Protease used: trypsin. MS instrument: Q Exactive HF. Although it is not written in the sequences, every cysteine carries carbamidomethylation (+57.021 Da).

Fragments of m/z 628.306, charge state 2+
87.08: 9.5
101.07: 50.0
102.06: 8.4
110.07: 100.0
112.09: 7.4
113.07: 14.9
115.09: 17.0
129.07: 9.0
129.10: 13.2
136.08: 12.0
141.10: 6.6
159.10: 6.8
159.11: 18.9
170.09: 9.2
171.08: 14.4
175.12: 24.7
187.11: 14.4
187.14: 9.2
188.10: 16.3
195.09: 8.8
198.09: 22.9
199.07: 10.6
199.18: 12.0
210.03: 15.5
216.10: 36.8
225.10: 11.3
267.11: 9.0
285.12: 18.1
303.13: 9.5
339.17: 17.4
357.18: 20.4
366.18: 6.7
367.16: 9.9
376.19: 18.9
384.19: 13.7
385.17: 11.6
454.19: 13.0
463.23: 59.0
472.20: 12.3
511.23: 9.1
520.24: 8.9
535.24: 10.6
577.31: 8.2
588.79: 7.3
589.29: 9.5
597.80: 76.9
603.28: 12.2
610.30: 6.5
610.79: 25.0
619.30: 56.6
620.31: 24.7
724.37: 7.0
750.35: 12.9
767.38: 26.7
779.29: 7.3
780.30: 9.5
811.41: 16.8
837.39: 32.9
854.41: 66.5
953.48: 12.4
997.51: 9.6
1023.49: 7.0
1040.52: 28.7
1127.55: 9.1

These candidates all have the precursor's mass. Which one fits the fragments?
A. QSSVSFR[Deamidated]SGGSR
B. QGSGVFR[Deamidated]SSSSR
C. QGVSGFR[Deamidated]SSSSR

Best fit: A

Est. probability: 90%
Annotated peaks: [(101.07, "a1"), (112.09, "R-NH3 immonium"), (159.11, "int(SV-CO)"), (175.12, "y1"), (187.11, "int(SV)"), (188.10, "a2"), (198.09, "b2-H2O"), (199.07, "b2-NH3"), (216.10, "b2"), (285.12, "b3-H2O"), (303.13, "b3"), (376.19, "y4"), (385.17, "b4-NH3"), (463.23, "y5"), (472.20, "b5-NH3"), (603.28, "y6-NH3"), (619.30, "prec-H2O++"), (620.31, "y6"), (750.35, "y7-NH3"), (767.38, "y7"), (837.39, "y8-NH3"), (854.41, "y8"), (953.48, "y9"), (1023.49, "y10-NH3"), (1040.52, "y10"), (1127.55, "y11")]